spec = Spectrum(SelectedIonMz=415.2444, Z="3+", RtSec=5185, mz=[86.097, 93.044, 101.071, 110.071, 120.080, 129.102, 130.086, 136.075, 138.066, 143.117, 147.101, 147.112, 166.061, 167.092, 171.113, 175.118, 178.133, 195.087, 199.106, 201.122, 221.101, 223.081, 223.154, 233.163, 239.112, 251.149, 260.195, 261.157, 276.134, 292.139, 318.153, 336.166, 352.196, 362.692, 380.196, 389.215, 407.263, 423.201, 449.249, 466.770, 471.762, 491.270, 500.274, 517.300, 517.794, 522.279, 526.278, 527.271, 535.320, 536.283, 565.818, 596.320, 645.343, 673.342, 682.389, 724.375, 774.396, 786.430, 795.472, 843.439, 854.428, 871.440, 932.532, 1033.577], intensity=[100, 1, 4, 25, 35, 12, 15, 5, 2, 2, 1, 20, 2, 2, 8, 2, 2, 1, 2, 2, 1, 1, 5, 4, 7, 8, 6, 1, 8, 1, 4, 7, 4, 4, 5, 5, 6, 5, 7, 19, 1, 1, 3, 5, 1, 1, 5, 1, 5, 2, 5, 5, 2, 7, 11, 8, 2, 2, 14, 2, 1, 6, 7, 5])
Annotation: 147.112 [y1+ +K], 260.195 [y2+ +I], 407.263 [y3+ +F], 535.320 [y4+ +Q], 682.389 [y5+ +F], 795.472 [y6+ +L], 932.532 [y7+ +H], 466.770 [y7++], 1033.577 [y8+ +T], 565.818 [y9++ +P], 449.249 [b4+], 129.102 [y1-H2O+], 130.086 [y1-NH3+], 171.113 [int PT-CO], 199.106 [int PT], 221.101 [int TH-H2O], 223.154 [int HL-CO], 233.163 [int LF-CO], 239.112 [int TH], 251.149 [int HL], 261.157 [int LF], 276.134 [int FQ], 318.153 [int PTH-H2O], 336.166 [int PTH], 352.196 [int THL], 389.215 [int LFQ], 423.201 [int FQF], 526.278 [int HLFQ], 536.283 [int LFQF], 596.320 [int PTHLF], 724.375 [int PTHLFQ], 86.097 [imm(L/I)], 101.071 [imm(Q)], 110.071 [imm(H)], 120.080 [imm(F)]
Likeliest peptide: IPTHLFQFIK (firm, 98%)
PTMs: none; Elemental formula: C62H94N14O13; Calculated monoisotopic mass: 1242.7125 Da; Mass error: -0.9 ppm; Intensity explained: 85%; Bond coverage: 9 of 9

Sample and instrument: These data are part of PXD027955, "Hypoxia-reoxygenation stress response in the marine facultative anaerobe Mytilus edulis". Sample source (organism): Mytilus edulis. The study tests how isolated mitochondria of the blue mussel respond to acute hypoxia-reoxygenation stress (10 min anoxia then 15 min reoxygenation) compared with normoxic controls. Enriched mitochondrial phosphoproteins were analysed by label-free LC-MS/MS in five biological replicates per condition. Sample details: material: digestive gland mitochondria; extract: phosphoprotein enrichment; treatment: normoxic control. The protease here was trypsin. Spectra were acquired on Q Exactive.